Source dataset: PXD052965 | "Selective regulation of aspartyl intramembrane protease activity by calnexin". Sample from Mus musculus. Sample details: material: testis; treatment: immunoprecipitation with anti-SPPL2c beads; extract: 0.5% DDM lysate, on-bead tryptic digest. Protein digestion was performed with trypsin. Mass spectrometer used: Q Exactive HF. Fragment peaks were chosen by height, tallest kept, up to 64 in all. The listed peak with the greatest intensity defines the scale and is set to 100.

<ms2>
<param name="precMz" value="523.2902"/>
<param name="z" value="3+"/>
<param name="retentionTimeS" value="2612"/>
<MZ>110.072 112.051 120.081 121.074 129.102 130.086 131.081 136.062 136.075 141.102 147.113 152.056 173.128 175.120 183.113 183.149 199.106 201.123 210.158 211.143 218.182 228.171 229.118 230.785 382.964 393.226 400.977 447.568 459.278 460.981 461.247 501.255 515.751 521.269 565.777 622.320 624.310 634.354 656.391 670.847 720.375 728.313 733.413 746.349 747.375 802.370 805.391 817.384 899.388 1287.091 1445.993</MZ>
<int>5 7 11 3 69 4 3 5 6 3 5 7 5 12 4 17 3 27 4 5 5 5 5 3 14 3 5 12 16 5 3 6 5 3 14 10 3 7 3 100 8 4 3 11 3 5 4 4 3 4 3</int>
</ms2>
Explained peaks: 175.12 [y1], 393.23 [y7 2+], 501.26 [y9 2+], 565.78 [y10 2+], 622.32 [y11 2+], 670.85 [y12 2+], 447.57 [y12 3+], 720.38 [y13 2+], 228.17 [b2], 210.16 [b2-H2O], 211.14 [b2-NH3]
Peptide candidates:
1. KVPLESESVNPGRR (99%)
Mods: none
Formula: C66H114N22O22
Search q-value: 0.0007
Species: Mus musculus
Observed mass: 1566.849 Da